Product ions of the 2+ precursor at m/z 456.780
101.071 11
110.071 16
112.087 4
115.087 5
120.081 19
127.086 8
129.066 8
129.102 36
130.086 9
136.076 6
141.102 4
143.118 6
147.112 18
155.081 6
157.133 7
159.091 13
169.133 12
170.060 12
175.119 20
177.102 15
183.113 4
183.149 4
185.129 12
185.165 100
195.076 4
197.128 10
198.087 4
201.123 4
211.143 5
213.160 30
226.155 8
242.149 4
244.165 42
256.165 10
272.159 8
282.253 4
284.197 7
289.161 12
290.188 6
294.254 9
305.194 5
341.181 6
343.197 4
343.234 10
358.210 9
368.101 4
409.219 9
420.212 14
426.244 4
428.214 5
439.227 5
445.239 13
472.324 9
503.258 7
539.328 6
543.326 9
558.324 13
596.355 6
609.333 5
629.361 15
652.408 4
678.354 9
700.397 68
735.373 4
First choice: VIAALSNPK (confident)
Chemical formula: C41H73N11O12
Calculated mass: 911.5440 Da
Bonds covered: 7 of 8
Neutral mass: 911.545 Da
Residues the ladder does not order: V1-I2
Assigned peaks: 185.165 a2, 700.397 y7, 244.165 y2, 129.102 y1-18, 213.160 b2, 147.112 y1, 629.361 y6, 558.324 y5, 445.239 y4, 185.129 IA internal, 256.165 IAA internal, 130.086 y1-17, 358.210 y3, 226.155 y2-18, 272.159 ALS internal, 157.133 IA-28 internal, 284.197 b3, 341.181 y3-17, 428.214 y4-17, 343.197 AALS internal, 183.113 LS-18 internal, 201.123 LS internal

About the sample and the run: Organism of origin: Homo sapiens. Conditions of this sample: run type: fraction series; strain: MHCC97H; material: cells; health: hepatocellular carcinoma; method: Q Exactive, data-dependent LC-MS/MS. Fragmentation used: HCD.